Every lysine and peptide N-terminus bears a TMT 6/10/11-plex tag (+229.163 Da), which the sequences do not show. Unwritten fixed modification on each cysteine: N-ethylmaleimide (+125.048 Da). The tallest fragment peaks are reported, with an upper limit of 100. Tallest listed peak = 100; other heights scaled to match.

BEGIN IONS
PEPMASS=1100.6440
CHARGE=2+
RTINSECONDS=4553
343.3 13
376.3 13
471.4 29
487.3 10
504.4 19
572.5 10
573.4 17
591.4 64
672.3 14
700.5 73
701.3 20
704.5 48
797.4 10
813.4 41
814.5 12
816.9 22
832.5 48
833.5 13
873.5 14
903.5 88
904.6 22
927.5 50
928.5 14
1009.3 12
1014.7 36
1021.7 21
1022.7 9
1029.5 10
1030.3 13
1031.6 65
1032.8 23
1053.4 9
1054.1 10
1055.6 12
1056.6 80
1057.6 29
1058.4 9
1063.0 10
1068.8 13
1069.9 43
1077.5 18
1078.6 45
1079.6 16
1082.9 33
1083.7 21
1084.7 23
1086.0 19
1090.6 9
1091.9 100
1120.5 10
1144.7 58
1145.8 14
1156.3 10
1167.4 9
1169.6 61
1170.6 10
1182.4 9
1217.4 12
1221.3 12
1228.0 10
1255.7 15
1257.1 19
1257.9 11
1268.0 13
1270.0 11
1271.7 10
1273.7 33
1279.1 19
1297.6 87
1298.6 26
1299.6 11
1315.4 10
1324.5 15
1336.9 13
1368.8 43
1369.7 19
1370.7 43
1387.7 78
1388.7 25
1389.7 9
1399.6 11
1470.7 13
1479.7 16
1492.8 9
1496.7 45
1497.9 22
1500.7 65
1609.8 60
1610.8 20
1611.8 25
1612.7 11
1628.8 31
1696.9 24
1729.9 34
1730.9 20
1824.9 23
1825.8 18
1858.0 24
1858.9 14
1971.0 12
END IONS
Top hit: LQTQLNELQAQLSQK
Conf.: very strong, 99%
Precursor error: +4.8 ppm
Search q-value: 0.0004
Taxon: Mus musculus
Neutral mass: 2199.273 Da
Residues the ladder does not order: none
Ion assignments:
b1	343.3
y1	376.3
b2	471.4
y2-NH3	487.3
y2	504.4
b3	572.5
y3	591.4
a4	672.3
b4	700.5
b4 isotope	701.3
y4	704.5
b5	813.4
b5 isotope	814.5
y5	832.5
y5 isotope	833.5
y6	903.5
y6 isotope	904.6
b6	927.5
b6 isotope	928.5
y7	1031.6
y7 isotope	1032.8
b7	1056.6
b7 isotope	1057.6
prec-H2O++	1091.9
y8	1144.7
y8 isotope	1145.8
b8	1169.6
b8 isotope	1170.6
y9-H2O	1255.7
y9	1273.7
b9	1297.6
b9 isotope	1298.6
b10	1368.8
b10 isotope	1369.7
y10	1387.7
y10 isotope	1388.7
b11-NH3	1479.7
b11	1496.7
b11 isotope	1497.9
y11	1500.7
b12	1609.8
b12 isotope	1610.8
y12-NH3	1611.8
y12-NH3 isotope	1612.7
y12	1628.8
b13	1696.9
y13	1729.9
y13 isotope	1730.9
b14	1824.9
b14 isotope	1825.8
y14	1858.0
y14 isotope	1858.9

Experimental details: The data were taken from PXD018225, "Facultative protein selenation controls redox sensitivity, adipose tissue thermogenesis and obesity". The sample derives from Mus musculus. The sample was digested using trypsin. The instrument in this experiment was LTQ Orbitrap Velos; ions were fragmented by CID. Expect fragment mass errors of up to 0.5 m/z.